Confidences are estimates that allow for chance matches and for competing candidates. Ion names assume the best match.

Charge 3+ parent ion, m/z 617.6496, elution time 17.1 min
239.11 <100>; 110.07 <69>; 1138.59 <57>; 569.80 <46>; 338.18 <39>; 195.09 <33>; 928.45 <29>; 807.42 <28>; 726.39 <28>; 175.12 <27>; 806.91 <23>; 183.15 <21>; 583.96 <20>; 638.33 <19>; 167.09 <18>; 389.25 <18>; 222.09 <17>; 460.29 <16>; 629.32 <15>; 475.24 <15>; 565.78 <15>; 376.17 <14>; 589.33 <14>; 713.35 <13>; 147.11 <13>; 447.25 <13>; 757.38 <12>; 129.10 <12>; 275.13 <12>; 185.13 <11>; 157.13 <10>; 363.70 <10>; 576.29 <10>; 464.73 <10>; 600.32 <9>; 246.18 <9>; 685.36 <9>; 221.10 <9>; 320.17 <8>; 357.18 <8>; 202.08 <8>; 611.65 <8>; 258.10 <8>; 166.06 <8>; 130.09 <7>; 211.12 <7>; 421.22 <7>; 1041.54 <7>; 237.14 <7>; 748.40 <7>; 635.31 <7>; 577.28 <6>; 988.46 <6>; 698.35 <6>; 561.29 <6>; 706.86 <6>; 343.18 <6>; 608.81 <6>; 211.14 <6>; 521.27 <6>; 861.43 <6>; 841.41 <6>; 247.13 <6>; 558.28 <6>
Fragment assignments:
175.12,y(1) +R
389.25,y(3) +TL
460.29,y(4) +A
589.33,y(5) +E
726.39,y(6) +H
363.70,y(6)^2
841.41,y(7) +D
928.45,y(8) +S
464.73,y(8)^2
1041.54,y(9) +L
521.27,y(9)^2
1138.59,y(10) +P
569.80,y(10)^2
638.33,y(11)^2 +H
706.86,y(12)^2 +H
757.38,y(13)^2 +T
806.91,y(14)^2 +V
583.96,y(15)^3 +H
239.11,b(2) +TH
338.18,b(3) +V
576.29,b(5) +TH
713.35,b(6) +H
357.18,b(6)^2
629.32,y(11)-18^2
221.10,b(2)-18
320.17,b(3)-18
558.28,b(5)-18
211.12,a(2)
685.36,a(6)
611.65,p-18^3
183.15,internal PL-28
211.14,internal PL
237.14,internal HV
247.13,internal HH-28
275.13,internal HH
376.17,internal THH
475.24,internal HVTH
110.07,H immonium
807.42,y(14)^2 iso1
Best match: THVTHHPLSDHEATLR, 50%; else THVTHHPISDHEATLR, 50%

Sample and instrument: Origin (species): Homo sapiens. Experimental condition: method: Q Exactive, LC-MS/MS. enzyme=trypsin. MS/MS fragmentation: HCD.